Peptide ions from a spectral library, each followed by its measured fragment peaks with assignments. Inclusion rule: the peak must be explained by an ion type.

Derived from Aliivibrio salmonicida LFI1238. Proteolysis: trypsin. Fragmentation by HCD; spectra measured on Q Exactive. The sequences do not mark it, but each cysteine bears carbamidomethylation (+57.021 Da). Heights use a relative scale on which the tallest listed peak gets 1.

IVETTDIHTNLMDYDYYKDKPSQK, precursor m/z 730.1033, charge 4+
213.160 1.000 "b2"
311.171 0.238 "internal-TNL-H2O"
329.182 0.194 "internal-TNL"
362.203 0.171 "y3"
394.126 0.175 "internal-DYD"
459.256 0.963 "y4"
578.803 0.433 "y9 2+"
587.352 0.621 "y5"
702.376 0.542 "y6"
716.002 0.206 "y17 3+"
717.850 0.214 "y11 2+"
830.473 0.434 "y7"
859.405 0.246 "y21 3+"
902.418 0.294 "y22 3+"
935.441 0.166 "y23 3+"
993.538 0.427 "y8"
1004.969 0.395 "y16 2+"
1064.992 0.279 "y17-NH3 2+"
1073.496 0.380 "y17 2+"
1156.609 0.275 "y9"
Estimated confidence: very high

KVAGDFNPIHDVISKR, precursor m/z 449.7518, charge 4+
175.119 0.561 "y1"
211.144 0.095 "b2-NH3"
228.134 0.096 "internal-VAG"
244.092 0.091 "internal-AGD"
300.658 0.097 "b6-H2O 2+"
348.203 0.086 "internal-PIH"
355.545 0.138 "y9 3+"
390.245 0.345 "y3"
427.746 1.000 "y7 2+"
453.245 0.089 "b5-H2O"
463.229 0.127 "internal-PIHD"
471.256 0.405 "b5"
484.288 0.129 "y8 2+"
503.330 0.215 "y4"
532.814 0.496 "y9 2+"
590.331 0.092 "a6"
600.311 0.201 "b6-H2O"
602.400 0.267 "y5"
618.324 0.185 "b6"
717.425 0.363 "y6"
732.369 0.096 "b7"
854.484 0.312 "y7"
Estimated confidence: very high

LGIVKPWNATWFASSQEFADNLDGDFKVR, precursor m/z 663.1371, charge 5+
228.134 0.118 "internal-NL"
228.171 0.143 "internal-VK"
229.118 0.138 "internal-LD"
230.077 0.150 "internal-DN"
258.109 0.163 "internal-QE"
274.187 0.256 "y2"
284.139 0.114 "internal-PW"
284.197 0.356 "b3"
288.134 0.193 "internal-TW"
301.114 0.155 "internal-ADN"
355.270 0.188 "a4"
361.203 0.103 "y6 2+"
383.265 0.219 "b4"
398.183 0.136 "internal-PWN"
469.219 0.126 "internal-PWNA"
532.281 0.199 "y9 2+"
549.351 0.583 "y4"
589.794 0.311 "y10 2+"
624.849 0.220 "b11-H2O 2+"
625.312 0.377 "y11 2+"
698.845 0.493 "y12 2+"
721.399 0.866 "y6"
754.359 0.105 "y13-H2O 2+"
754.862 0.153 "y13-H2O 2+ isotope"
763.365 0.245 "y13 2+"
818.412 0.115 "y7-H2O"
818.886 0.158 "y14-NH3 2+"
819.388 0.179 "y14-NH3 2+ isotope"
836.427 1.000 "y7"
914.429 0.105 "y16 2+"
914.930 0.135 "y16 2+ isotope"
949.511 0.322 "y8"
949.946 0.115 "y17 2+"
979.574 0.141 "b9"
1062.611 0.248 "b10-H2O"
1080.621 0.340 "b10"
1161.560 0.098 "y10-NH3"
1178.580 0.313 "y10"
1249.617 0.317 "y11"
1266.699 0.115 "b11"
1396.683 0.158 "y12"
Estimated confidence: very high

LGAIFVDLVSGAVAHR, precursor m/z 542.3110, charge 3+
120.081 0.546 "F immonium"
143.118 0.113 "a2"
157.133 0.353 "internal-AI-CO"
158.092 0.040 "y1-NH3"
171.113 0.521 "b2"
175.119 0.308 "y1"
185.128 0.143 "internal-AI"
185.165 0.090 "internal-LV-CO"
187.108 0.035 "internal-VS"
201.123 0.112 "internal-DL-CO"
213.159 0.045 "internal-LV"
215.103 0.039 "internal-VD"
216.098 0.037 "internal-SGA"
219.149 0.230 "internal-FV-CO"
229.118 0.112 "internal-DL"
233.165 0.123 "internal-IF-CO"
242.150 0.578 "b3"
247.144 0.110 "internal-FV"
261.160 0.121 "internal-IF"
312.177 0.081 "y2"
327.239 0.129 "a4"
328.186 0.126 "internal-VDL"
332.197 0.054 "internal-AIF"
349.190 0.052 "y7 2+"
355.234 0.043 "b4"
362.171 0.300 "internal-FVD"
366.188 0.040 "y3-NH3"
383.215 0.193 "y3"
389.218 0.085 "internal-GAIF"
398.724 0.037 "y8 2+"
475.255 0.110 "internal-IFVD"
482.283 0.125 "y4"
553.321 0.088 "y5"
610.342 0.360 "y6"
635.850 0.041 "y12 2+"
679.361 0.036 "y7-H2O"
697.373 1.000 "y7"
716.397 0.107 "b7"
796.442 0.341 "y8"
909.526 0.138 "y9"
1024.553 0.305 "y10"
1123.621 0.068 "y11"
Estimated confidence: very high

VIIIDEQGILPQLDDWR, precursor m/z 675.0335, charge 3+
143.118 0.083 "internal-GI-CO"
158.093 0.028 "y1-NH3"
159.092 0.066 "W immonium"
171.113 0.069 "internal-GI"
175.119 0.246 "y1"
183.149 0.067 "internal-LP-CO"
185.165 0.467 "a2"
198.124 0.053 "internal-PQ-CO"
199.181 0.100 "internal-II-CO"
201.123 0.114 "internal-ID-CO"
211.144 0.062 "internal-LP"
213.160 0.394 "b2"
217.082 0.053 "internal-DE-CO"
226.119 0.324 "internal-PQ"
227.175 0.084 "internal-II"
229.118 0.099 "internal-ID"
245.077 0.078 "internal-DE"
258.108 0.045 "internal-EQ"
299.172 0.055 "internal-QGI"
326.244 0.173 "b3"
339.203 0.066 "internal-LPQ"
342.202 0.087 "internal-IID"
358.161 0.029 "internal-IDE"
361.198 1.000 "y2"
373.135 0.051 "internal-DEQ"
430.156 0.117 "internal-DEQG"
454.231 0.057 "internal-PQLD"
465.228 0.335 "y7 2+"
476.226 0.131 "y3"
554.358 0.028 "b5"
569.258 0.120 "internal-PQLDD"
591.251 0.095 "y4"
683.396 0.028 "b6"
704.334 0.205 "y5"
814.386 0.048 "y6-H2O"
815.374 0.067 "y6-NH3"
832.393 0.118 "y6"
868.476 0.230 "b8"
929.448 0.962 "y7"
1042.528 0.163 "y8"
1212.638 0.056 "y10"
Estimated confidence: very high